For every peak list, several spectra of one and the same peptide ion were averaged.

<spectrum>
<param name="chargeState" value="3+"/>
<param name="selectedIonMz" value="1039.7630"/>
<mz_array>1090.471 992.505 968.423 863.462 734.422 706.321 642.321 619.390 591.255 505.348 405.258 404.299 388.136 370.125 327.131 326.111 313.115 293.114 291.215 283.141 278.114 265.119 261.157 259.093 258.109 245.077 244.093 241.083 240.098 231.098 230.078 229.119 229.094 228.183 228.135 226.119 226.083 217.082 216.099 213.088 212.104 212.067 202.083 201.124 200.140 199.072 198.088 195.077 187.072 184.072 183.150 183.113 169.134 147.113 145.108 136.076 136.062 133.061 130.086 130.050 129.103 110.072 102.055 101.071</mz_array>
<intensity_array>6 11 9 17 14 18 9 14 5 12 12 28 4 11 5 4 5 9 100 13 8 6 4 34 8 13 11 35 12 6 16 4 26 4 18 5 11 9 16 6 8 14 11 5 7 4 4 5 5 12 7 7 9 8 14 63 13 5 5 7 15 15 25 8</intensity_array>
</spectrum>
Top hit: [iTRAQ4plex]-EGM[Oxidation]EVLS[Phospho]SDEEEEEEYEEDNTLK[iTRAQ4plex] (prob. 50%); else [iTRAQ4plex]-EGM[Oxidation]EVLSS[Phospho]DEEEEEEYEEDNTLK[iTRAQ4plex] (prob. 30%); else [iTRAQ4plex]-EGM[Oxidation]EVLSSDEEEEEEY[Phospho]EEDNTLK[iTRAQ4plex] (prob. 10%)
Protein: Acidic leucine-rich nuclear phosphoprotein 32-related protein (PF14_0257, Q8ILI6)
Protein positions: 168-190
Taxon: Plasmodium falciparum
Fragment ions for the leading candidate:
mz,ion
291.215,y1
404.299,y2
505.348,y3
619.390,y4
734.422,y5
863.462,y6
992.505,y7
706.321,b5
642.321,b5-CH4SO
370.125,int EEE-H2O
388.136,int EEE
102.055,immonium E
136.076,immonium Y
145.108,cleaved tag

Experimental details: Sampled organism(s): Plasmodium falciparum. The spectra were recorded with HCD fragmentation.